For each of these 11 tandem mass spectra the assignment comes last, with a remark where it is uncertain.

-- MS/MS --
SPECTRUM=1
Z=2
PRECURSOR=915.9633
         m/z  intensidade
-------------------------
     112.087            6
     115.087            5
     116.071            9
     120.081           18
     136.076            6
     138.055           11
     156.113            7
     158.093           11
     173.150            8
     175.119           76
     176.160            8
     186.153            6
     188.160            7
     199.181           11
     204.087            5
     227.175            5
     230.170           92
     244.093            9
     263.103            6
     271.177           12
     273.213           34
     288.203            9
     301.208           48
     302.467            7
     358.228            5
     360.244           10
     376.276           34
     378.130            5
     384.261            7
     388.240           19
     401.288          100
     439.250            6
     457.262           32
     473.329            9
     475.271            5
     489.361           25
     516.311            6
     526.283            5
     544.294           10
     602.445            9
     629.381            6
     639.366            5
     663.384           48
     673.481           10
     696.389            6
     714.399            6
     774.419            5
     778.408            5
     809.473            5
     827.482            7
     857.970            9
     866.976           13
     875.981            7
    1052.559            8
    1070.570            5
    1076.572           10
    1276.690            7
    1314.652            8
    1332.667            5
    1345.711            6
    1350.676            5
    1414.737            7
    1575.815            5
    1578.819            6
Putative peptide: (tmt)-ASS(ph)SLGLQDFDLLR (prob. 55%); alternatively (tmt)-ASSS(ph)LGLQDFDLLR (prob. 45%)
Positional isomers that this scan does not fully resolve.
Protein's organism: Homo sapiens
Fragment assignments, taking the likeliest candidate: 112.087 -> R-17 immonium, 120.081 -> F immonium, 158.093 -> y1-17, 175.119 -> y1, 199.181 -> int(LL-28), 227.175 -> int(LL), 230.170 -> intact tag, 244.093 -> int(QD), 263.103 -> int(DF), 271.177 -> y2-17, 273.213 -> a1, 288.203 -> y2, 301.208 -> b1, 360.244 -> a2, 378.130 -> int(DFD), 384.261 -> y3-17, 388.240 -> b2, 401.288 -> y3, 457.262 -> b3-98, 516.311 -> y4, 544.294 -> b4-98, 663.384 -> y5, 714.399 -> b6-98, 778.408 -> y6, 827.482 -> b7-98, 866.976 -> prec-98^2, 1070.570 -> b9-98, 1076.572 -> y9, 1276.690 -> y11, 1332.667 -> b11-98, 1345.711 -> y12-98

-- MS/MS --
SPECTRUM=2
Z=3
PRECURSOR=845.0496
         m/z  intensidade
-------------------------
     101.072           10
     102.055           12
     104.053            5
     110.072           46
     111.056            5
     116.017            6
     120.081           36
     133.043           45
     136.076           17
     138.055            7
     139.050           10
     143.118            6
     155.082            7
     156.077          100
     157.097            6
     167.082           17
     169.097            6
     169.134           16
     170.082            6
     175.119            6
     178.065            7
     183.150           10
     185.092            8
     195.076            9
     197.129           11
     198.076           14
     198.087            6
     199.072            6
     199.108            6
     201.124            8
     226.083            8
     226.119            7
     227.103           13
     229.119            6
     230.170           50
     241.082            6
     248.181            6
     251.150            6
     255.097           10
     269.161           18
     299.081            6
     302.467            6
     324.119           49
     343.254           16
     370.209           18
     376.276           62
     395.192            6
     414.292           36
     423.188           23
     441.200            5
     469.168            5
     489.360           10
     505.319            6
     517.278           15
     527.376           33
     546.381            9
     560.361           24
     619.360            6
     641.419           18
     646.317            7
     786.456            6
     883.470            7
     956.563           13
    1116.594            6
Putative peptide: no confident match

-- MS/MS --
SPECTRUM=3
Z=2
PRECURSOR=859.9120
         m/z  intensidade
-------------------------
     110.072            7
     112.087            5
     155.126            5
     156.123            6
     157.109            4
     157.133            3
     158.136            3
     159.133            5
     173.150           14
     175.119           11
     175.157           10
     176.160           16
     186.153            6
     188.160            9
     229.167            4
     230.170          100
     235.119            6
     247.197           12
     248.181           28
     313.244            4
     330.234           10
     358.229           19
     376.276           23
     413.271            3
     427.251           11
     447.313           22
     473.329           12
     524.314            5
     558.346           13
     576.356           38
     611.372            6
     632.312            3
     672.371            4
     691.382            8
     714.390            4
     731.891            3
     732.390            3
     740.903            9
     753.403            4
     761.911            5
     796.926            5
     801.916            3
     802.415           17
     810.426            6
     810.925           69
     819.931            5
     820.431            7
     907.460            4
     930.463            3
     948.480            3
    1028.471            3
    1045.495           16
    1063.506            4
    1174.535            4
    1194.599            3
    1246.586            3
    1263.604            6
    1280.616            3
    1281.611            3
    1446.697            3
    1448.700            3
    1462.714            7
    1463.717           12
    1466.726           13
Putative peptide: (tmt)-QS(ph)MRSEDEAK(tmt) (prob. 95%); alternatively (tmt)-QSMRS(ph)EDEAK(tmt) (prob. 5%)
Positional isomers that this scan does not fully resolve.
Monoisotopic mass: 1717.8112 Da
Error: -1.0 ppm
Protein's organism: Homo sapiens
Fragment assignments, taking the likeliest candidate: 112.087 -> R-17 immonium, 230.170 -> intact tag, 330.234 -> a1, 358.229 -> b1, 376.276 -> y1, 427.251 -> b2-98, 447.313 -> y2, 558.346 -> y3-18, 576.356 -> y3, 632.312 -> y9-98^2, 691.382 -> y4, 714.390 -> b4-98, 802.415 -> y5-18, 810.925 -> prec-98^2, 820.431 -> y5, 907.460 -> y6, 930.463 -> b6-98, 1045.495 -> b7-98, 1174.535 -> b8-98, 1194.599 -> y8

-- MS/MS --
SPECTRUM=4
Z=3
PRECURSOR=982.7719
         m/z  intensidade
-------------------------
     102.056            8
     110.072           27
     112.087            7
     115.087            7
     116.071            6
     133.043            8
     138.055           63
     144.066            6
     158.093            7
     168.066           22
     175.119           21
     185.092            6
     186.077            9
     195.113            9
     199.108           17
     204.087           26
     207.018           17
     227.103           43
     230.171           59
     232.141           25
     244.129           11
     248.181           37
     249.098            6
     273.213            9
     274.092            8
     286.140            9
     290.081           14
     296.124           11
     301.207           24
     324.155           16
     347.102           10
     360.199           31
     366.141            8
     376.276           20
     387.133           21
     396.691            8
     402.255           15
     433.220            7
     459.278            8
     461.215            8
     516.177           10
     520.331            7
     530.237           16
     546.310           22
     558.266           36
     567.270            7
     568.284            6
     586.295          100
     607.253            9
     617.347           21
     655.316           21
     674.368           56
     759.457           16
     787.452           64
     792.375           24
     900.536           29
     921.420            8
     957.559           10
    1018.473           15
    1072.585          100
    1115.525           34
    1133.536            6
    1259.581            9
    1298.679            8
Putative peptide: not identified

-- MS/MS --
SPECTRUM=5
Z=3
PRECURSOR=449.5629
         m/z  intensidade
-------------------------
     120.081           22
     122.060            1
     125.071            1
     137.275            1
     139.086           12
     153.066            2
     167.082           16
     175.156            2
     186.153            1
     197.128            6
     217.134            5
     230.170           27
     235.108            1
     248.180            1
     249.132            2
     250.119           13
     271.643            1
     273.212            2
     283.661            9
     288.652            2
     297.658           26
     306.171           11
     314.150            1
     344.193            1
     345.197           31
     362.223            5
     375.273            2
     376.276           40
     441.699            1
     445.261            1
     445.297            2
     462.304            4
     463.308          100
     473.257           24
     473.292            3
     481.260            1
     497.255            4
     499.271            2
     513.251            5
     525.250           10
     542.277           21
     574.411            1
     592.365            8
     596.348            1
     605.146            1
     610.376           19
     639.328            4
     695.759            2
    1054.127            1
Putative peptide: (tmt)-DQS(ph)PFSK(tmt) (prob. 99%)
Monoisotopic mass: 1345.6685 Da
Error: -1.2 ppm
Protein's organism: Homo sapiens
Fragment assignments: 120.081 -> F immonium, 230.170 -> intact tag, 235.108 -> int(FS), 345.197 -> b1, 376.276 -> y1, 445.261 -> a2, 445.297 -> y2-18, 463.308 -> y2, 473.257 -> b2, 542.277 -> b3-98, 592.365 -> y3-18, 610.376 -> y3, 639.328 -> b4-98

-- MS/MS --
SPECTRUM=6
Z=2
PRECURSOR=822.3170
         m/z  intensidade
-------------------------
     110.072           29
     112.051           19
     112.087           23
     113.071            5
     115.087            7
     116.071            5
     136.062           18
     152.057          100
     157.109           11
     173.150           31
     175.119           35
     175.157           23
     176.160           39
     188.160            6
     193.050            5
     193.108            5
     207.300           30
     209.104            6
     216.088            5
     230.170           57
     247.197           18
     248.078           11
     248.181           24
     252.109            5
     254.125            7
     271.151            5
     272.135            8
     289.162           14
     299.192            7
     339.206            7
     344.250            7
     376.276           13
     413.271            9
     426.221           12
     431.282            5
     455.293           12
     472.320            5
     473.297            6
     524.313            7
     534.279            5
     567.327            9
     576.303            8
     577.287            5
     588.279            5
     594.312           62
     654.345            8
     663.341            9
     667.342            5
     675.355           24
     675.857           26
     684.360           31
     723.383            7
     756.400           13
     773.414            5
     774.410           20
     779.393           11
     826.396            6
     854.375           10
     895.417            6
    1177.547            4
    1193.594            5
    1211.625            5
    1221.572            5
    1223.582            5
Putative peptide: (tmt)-S(ph)RS(ph)YS(ph)PAHNR (prob. 95%)
Monoisotopic mass: 1642.6258 Da
Error: -3.9 ppm
Protein's organism: Homo sapiens
Fragment assignments: 110.072 -> H immonium, 112.087 -> R-17 immonium, 157.109 -> y1-18, 175.119 -> y1, 230.170 -> intact tag, 271.151 -> y2-18, 272.135 -> y2-17, 289.162 -> y2, 426.221 -> y3, 455.293 -> b2-98, 577.287 -> y5-17, 594.312 -> y5, 663.341 -> y6-98, 826.396 -> y7-98

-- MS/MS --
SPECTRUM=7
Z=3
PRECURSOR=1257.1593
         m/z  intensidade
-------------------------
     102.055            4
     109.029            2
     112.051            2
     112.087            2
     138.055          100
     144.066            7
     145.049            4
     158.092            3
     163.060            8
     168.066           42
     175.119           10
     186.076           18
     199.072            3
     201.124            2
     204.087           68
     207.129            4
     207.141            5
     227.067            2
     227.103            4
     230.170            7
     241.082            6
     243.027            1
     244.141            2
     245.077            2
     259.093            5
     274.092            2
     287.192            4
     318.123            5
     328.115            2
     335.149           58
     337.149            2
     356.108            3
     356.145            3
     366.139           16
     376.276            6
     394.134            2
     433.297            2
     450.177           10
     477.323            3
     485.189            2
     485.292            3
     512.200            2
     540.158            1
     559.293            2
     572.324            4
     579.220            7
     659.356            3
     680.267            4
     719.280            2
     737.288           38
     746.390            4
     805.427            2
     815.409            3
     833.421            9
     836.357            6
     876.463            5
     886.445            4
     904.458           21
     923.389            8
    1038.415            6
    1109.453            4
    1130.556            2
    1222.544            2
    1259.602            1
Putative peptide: (tmt)-GPTSSSSAPEEEEEDDS(ph)EEEDLADSVGTEDC(cam)R with an M+2 precursor (prob. 99%)
Monoisotopic mass: 3766.4523 Da
Protein's organism: Homo sapiens
Fragment assignments: 102.055 -> E immonium, 112.087 -> R-17 immonium, 158.092 -> y1-17, 175.119 -> y1, 230.170 -> intact tag, 287.192 -> b1, 318.123 -> y2-17, 335.149 -> y2, 356.145 -> int(PEE), 450.177 -> y3, 485.189 -> int(PEEE), 485.292 -> b3, 572.324 -> b4, 579.220 -> y4, 659.356 -> b5, 680.267 -> y5, 719.280 -> y6-18, 737.288 -> y6, 746.390 -> b6, 805.427 -> a7, 815.409 -> b7-18, 833.421 -> b7, 836.357 -> y7, 876.463 -> a8, 886.445 -> b8-18, 904.458 -> b8, 923.389 -> y8, 1038.415 -> y9, 1109.453 -> y10, 1130.556 -> b10, 1222.544 -> y11, 1259.602 -> b11

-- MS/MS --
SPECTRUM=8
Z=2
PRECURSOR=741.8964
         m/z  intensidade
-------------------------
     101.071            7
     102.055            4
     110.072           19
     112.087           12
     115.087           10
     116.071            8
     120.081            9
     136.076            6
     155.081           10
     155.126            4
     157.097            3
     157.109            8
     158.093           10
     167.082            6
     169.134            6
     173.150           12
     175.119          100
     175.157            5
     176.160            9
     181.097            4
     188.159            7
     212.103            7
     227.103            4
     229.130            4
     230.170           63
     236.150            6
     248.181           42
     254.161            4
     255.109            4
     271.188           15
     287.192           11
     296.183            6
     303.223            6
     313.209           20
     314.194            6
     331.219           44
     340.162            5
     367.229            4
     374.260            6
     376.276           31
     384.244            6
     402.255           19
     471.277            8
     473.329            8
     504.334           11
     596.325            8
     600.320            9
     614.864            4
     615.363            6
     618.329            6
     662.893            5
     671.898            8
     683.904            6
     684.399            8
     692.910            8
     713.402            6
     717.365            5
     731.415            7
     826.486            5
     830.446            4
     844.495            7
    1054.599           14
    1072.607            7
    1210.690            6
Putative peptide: (tmt)-TAS(ph)ELLLDRR (prob. 50%); alternatively (tmt)-T(ph)ASELLLDRR (prob. 45%)
Positional isomers that this scan does not fully resolve.
Protein's organism: Homo sapiens
Fragment assignments, taking the likeliest candidate: 102.055 -> E immonium, 112.087 -> R-17 immonium, 157.109 -> y1-18, 158.093 -> y1-17, 175.119 -> y1, 230.170 -> intact tag, 303.223 -> a1, 313.209 -> y2-18, 314.194 -> y2-17, 331.219 -> b1, 374.260 -> a2, 384.244 -> b2-18, 402.255 -> b2, 471.277 -> b3-98, 600.320 -> b4-98, 692.910 -> prec-98^2, 713.402 -> b5-98, 826.486 -> b6-98, 1054.599 -> b8-98, 1210.690 -> b9-98

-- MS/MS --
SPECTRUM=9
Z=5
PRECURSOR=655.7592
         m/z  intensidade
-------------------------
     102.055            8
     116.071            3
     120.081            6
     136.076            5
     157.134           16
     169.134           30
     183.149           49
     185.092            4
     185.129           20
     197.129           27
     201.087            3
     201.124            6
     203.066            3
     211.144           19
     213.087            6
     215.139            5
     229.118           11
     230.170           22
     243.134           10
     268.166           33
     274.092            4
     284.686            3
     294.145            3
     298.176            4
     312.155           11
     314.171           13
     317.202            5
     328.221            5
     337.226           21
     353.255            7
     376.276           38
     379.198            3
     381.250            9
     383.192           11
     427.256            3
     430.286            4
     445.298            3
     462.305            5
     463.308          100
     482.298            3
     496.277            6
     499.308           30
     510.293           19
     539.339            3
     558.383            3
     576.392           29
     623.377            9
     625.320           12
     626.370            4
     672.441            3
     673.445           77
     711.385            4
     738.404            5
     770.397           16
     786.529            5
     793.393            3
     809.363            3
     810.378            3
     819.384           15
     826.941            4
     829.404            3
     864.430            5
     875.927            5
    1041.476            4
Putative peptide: no reliable match

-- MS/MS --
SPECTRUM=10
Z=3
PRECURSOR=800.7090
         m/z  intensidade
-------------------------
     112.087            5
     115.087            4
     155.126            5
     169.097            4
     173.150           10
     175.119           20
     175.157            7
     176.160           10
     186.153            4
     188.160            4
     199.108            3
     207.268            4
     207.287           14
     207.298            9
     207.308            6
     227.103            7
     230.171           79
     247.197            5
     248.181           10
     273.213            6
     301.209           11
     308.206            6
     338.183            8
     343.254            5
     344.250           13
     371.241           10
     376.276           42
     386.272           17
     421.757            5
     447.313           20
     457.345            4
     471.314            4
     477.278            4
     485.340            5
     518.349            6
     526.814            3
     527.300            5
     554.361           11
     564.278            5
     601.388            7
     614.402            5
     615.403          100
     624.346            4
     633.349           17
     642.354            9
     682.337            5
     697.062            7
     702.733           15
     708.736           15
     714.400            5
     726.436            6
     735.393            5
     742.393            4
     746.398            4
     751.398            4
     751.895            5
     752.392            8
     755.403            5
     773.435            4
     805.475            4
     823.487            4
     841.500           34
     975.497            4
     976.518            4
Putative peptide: (tmt)-RVS(ph)SSRS(ph)VSGS(ph)PEPAAK(tmt) (prob. 10%); alternatively (tmt)-RVS(ph)SS(ph)RSVSGS(ph)PEPAAK(tmt) (prob. 10%); alternatively (tmt)-RVS(ph)S(ph)SRSVSGS(ph)PEPAAK(tmt) (prob. 10%); alternatively (tmt)-RVS(ph)SSRSVS(ph)GS(ph)PEPAAK(tmt) (prob. 10%)
Positional isomers that this scan does not fully resolve.
Fragment assignments, taking the likeliest candidate: 112.087 -> R-17 immonium, 230.171 -> intact tag, 308.206 -> y4^2, 376.276 -> y1, 386.272 -> b1, 447.313 -> y2, 457.345 -> a2, 485.340 -> b2, 518.349 -> y3, 554.361 -> b3-98, 615.403 -> y4, 624.346 -> a3, 726.436 -> y5-18, 823.487 -> y6-18, 841.500 -> y6

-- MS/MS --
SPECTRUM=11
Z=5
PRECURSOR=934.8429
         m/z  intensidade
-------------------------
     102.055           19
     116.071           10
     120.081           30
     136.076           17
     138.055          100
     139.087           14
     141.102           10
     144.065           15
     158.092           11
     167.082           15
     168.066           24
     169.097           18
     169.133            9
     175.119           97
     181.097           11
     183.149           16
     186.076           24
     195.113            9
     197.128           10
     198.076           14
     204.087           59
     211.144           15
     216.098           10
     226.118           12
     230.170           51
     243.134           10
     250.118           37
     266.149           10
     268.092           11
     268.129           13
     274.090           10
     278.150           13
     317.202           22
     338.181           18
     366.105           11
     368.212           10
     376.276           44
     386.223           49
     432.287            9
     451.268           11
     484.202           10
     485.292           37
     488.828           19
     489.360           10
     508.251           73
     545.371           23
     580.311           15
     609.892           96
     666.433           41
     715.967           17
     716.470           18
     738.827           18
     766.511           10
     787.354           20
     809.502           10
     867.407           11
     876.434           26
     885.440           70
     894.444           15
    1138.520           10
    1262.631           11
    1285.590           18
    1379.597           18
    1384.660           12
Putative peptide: unidentified

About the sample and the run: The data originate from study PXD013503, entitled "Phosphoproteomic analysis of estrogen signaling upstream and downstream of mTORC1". The sample was taken from Homo sapiens. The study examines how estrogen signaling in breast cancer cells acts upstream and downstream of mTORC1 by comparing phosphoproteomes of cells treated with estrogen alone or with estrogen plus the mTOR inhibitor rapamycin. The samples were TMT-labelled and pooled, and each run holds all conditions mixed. Measured on Q Exactive.